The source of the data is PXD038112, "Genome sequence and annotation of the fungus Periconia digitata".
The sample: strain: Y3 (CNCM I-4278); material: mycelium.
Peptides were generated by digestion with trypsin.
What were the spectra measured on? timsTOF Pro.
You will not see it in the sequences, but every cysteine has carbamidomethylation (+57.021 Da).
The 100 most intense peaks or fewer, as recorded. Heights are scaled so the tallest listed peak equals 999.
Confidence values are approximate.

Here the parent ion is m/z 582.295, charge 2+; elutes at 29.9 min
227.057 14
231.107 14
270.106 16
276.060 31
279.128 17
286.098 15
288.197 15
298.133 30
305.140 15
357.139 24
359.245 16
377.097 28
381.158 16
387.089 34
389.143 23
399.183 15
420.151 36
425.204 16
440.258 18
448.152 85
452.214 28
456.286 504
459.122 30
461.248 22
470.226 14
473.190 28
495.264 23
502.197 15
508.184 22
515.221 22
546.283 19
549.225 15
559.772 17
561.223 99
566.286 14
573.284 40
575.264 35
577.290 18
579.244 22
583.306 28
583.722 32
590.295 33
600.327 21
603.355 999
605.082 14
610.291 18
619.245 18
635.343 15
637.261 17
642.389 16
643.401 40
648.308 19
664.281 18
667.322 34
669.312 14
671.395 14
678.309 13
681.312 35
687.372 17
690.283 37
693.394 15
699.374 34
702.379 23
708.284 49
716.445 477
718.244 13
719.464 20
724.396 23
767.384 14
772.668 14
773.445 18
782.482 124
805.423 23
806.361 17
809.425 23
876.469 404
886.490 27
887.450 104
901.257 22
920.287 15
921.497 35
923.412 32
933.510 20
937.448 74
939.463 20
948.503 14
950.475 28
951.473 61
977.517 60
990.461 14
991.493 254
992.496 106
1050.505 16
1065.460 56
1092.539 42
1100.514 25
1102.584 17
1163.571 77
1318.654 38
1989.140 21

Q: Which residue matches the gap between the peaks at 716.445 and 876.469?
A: The match is cysteine (C) with carbamidomethylation: gap 160.024, residue mass 160.031.

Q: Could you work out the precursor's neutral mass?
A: The value is 1162.575 Da, the product of (m/z − 1.00728) and 2.

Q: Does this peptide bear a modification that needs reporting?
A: The answer is no.

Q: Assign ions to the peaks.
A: b3-18 = 270.106, int(DC) = 276.060, y2 = 288.197, y3 = 359.245, int(DCI) = 389.143, a4 = 420.151, b4 = 448.152, y4 = 456.286, b5 = 561.223, precursor-18(2+) = 573.284, y5 = 603.355, b6-18 = 690.283, b6 = 708.284, y6 = 716.445, y7 = 876.469, y8 = 991.493, y8+i = 992.496, y9 = 1092.539, precursor = 1163.571

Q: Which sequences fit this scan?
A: ATDCIFPAIR
Confidence: almost certain, 99%

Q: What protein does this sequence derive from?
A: Mannose-1-phosphate guanyltransferase (PDIGIT_LOCUS3410, A0A9W4U8L5), residues 275 to 284.